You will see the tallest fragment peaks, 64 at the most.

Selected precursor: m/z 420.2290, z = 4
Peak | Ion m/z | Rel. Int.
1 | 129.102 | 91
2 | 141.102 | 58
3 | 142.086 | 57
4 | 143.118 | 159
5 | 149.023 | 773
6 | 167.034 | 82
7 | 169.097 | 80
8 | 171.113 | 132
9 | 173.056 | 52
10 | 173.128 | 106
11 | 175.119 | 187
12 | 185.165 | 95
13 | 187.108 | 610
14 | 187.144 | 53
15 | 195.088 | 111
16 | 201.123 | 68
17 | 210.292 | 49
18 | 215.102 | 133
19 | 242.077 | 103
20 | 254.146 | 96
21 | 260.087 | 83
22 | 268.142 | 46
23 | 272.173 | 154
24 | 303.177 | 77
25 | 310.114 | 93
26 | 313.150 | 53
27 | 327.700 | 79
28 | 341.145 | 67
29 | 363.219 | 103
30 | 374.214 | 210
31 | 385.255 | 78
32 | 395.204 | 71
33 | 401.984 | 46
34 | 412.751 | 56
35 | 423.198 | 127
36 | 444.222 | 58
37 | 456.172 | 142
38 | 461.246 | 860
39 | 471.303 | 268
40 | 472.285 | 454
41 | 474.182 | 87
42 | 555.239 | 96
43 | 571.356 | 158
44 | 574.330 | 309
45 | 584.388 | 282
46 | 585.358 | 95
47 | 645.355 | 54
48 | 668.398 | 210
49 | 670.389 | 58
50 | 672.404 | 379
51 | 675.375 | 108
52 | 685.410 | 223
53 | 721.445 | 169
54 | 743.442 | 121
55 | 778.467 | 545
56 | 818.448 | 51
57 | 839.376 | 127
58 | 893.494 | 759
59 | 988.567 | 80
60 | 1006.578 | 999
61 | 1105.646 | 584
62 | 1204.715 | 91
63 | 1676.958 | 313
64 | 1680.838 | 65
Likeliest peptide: DVN[+0.9840]GSVVIDGHIKPAR
P(correct): 0.85
Mods: deamidation on N3
Chemical formula: C72H120N22O24
Calculated mass: 1676.8846 Da
Precursor mass error: +1.4 ppm
Taxon: Candidatus Nitrosocaldus
Measured neutral mass: 1676.887 Da
Order not fixed by the main ion series: D1-V2, N3-S5, K13-A15
Identified fragments:
  1006.578 y9
  893.494 y8
  187.108 a2
  1105.646 y10
  778.467 y7
  584.388 y5
  471.303 y4
  175.119 y1
  721.445 y6
  456.172 b5-H2O
  215.102 b2
  423.198 int IDGH
  195.088 int GH
  242.077 int N[+0.9840]GS-H2O
  555.239 b6-H2O
  310.114 int DGH
  1204.715 y11
  474.182 b5
  260.087 int N[+0.9840]GS
  169.097 int PA
  988.567 y9-H2O
  141.102 int PA-CO
  173.056 int N[+0.9840]G

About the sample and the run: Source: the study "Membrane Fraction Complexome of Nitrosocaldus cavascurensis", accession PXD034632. The sample was sourced from Candidatus Nitrosocaldus cavascurensis. Protease: trypsin. Mass spectrometer: Q Exactive HF. Fragment peaks have been charge-reduced to 1+ wherever their charge could be determined.